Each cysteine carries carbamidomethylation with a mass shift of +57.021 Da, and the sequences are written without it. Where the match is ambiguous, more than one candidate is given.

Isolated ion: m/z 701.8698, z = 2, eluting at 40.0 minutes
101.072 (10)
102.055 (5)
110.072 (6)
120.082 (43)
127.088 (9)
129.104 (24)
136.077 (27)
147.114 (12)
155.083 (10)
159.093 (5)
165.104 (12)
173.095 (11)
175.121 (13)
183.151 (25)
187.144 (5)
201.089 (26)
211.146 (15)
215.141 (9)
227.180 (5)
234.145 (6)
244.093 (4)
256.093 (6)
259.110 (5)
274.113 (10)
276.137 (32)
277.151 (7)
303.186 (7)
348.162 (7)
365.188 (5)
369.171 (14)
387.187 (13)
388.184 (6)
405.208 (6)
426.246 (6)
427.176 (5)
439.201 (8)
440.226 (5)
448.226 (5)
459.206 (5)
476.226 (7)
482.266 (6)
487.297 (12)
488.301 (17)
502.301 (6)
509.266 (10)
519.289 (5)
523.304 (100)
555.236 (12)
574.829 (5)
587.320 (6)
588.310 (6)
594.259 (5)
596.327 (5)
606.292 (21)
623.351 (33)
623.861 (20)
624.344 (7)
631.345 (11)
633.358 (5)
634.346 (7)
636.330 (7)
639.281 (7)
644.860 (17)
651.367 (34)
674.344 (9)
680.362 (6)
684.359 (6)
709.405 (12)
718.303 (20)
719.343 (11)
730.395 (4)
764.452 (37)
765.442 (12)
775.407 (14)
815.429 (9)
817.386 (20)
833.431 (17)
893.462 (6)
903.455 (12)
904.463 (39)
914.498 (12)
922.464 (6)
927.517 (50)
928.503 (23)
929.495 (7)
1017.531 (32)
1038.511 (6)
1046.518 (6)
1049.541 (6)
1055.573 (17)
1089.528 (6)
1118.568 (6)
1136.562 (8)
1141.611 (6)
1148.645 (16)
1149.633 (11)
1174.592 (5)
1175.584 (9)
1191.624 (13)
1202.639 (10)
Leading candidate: AEFQYLQPGPPR (confident, 99%)
Modifications: none; Chemical formula: C65H95N17O18; Matched intensity: 33%; Bonds covered: 8 of 11; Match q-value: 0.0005; From protein: Cell cycle and apoptosis regulator protein 2 (CCAR2, Q8N163); Residues: 406-417; Neutral mass: 1401.725 Da; Residues whose order the peaks leave open: A1-E2, G9-P11
Peak annotations: 101.072 is immonium Q, 102.055 is immonium E, 120.082 is immonium F, 136.077 is immonium Y, 173.095 is a2, 175.121 is y1, 201.089 is b2, 348.162 is b3, 426.246 is y4, 439.201 is internal FQY, 448.226 is a4, 476.226 is b4, 523.304 is y5, 634.346 is y6-NH3, 639.281 is b5, 651.367 is y6, 764.452 is y7, 927.517 is y8, 1055.573 is y9, 1202.639 is y10

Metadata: Material from Homo sapiens was analysed. Proteins were subjected to digestion with trypsin. The instrument in this experiment was Q Exactive; ions were fragmented by HCD.